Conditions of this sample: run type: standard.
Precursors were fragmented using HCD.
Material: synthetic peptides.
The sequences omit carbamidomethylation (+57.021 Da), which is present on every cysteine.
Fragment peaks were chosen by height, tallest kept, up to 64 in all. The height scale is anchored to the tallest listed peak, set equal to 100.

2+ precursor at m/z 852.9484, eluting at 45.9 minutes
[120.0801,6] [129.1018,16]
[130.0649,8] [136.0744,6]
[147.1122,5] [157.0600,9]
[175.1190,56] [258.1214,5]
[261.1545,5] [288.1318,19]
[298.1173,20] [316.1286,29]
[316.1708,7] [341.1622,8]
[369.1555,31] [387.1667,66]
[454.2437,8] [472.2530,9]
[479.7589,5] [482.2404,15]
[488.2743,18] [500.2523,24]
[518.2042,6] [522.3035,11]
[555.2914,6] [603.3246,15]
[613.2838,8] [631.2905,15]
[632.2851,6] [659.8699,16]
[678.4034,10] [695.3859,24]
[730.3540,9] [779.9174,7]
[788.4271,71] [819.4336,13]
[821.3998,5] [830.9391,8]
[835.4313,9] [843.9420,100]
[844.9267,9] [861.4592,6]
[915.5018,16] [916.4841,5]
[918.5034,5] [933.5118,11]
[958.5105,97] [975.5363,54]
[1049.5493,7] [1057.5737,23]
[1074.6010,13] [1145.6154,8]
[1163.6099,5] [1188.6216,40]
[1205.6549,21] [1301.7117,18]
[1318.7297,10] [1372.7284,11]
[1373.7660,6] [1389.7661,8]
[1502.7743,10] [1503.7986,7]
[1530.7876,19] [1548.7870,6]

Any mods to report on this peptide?
No modification to report.

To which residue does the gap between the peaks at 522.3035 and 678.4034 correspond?
They sit 156.0999 apart, and that matches arginine (R) (residue mass 156.1011).

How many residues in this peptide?
Peptide length = 14 residues.

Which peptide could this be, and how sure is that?
EWAIMVPAERALYR, probability 99%

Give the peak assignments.
136.07 = immonium Y; 175.12 = y1; 258.12 = internal-WA; 288.13 = a2; 298.12 = b2-H2O; 316.13 = b2; 316.17 = internal-AIM; 369.16 = b3-H2O; 387.17 = b3; 454.24 = internal-PAER; 472.25 = a4; 479.76 = y8-NH3^2; 482.24 = b4-H2O; 488.27 = y8^2; 500.25 = b4; 522.30 = y4; 603.32 = y10^2; 613.28 = b5-H2O; 631.29 = b5; 659.87 = y11^2; 678.40 = y5; 695.39 = y12^2; 730.35 = b6; 779.92 = y13-NH3^2; 788.43 = y13^2; 843.94 = p-H2O^2; 861.46 = y7-NH3; 958.51 = y8-NH3; 975.54 = y8; 1057.57 = y9-NH3; 1074.60 = y9; 1188.62 = y10-NH3; 1205.65 = y10; 1301.71 = y11-NH3; 1318.73 = y11; 1372.73 = y12-NH3; 1389.77 = y12; 1502.77 = a13; 1530.79 = b13

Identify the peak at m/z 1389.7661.
At m/z 1389.7661 the ion is y12, which denotes the last 12 residues (AIMVPAERALYR), charge 1+.